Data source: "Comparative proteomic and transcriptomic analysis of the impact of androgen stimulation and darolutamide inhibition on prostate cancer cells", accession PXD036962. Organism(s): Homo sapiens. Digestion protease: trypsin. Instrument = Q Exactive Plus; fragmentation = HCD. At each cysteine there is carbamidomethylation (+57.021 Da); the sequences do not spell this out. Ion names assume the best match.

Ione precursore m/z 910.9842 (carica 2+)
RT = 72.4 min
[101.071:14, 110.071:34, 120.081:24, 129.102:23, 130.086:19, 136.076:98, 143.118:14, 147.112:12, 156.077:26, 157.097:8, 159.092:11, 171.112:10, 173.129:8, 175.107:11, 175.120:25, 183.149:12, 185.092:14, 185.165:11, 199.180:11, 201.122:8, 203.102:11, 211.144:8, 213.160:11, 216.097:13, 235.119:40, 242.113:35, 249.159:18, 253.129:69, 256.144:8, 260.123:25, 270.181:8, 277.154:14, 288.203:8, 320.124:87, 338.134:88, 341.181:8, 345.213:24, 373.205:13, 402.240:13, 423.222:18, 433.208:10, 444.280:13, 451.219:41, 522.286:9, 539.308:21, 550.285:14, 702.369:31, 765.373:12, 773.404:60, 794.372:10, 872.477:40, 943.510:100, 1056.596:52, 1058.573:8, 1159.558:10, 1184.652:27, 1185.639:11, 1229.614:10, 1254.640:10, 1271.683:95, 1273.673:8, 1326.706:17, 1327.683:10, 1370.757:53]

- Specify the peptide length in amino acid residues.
  Residues: 16.

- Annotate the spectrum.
  * 175.120 = y1
* 288.203 = y2
* 402.240 = y3
* 539.308 = y4
* 702.369 = y5
* 773.404 = y6
* 872.477 = y7
* 943.510 = y8
* 1056.596 = y9
* 1184.652 = y10
* 1271.683 = y11
* 1370.757 = y12
* 338.134 = b3
* 451.219 = b4
* 550.285 = b5
* 765.373 = b7
* 320.124 = b3-H2O
* 433.208 = b4-H2O
* 423.222 = a4
* 143.118 = internal AV-CO
* 171.112 = internal AV
* 185.165 = internal IV-CO
* 213.160 = internal IV
* 216.097 = internal SQ
* 249.159 = internal YI-CO
* 277.154 = internal YI
* 101.071 = immonium Q
* 110.071 = immonium H
* 136.076 = immonium Y

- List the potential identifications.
  SSYIVSQIAVAYHNIR - 99%

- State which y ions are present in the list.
  y1, y2, y3, y4, y5, y6, y7, y8, y9, y10, y11 and y12.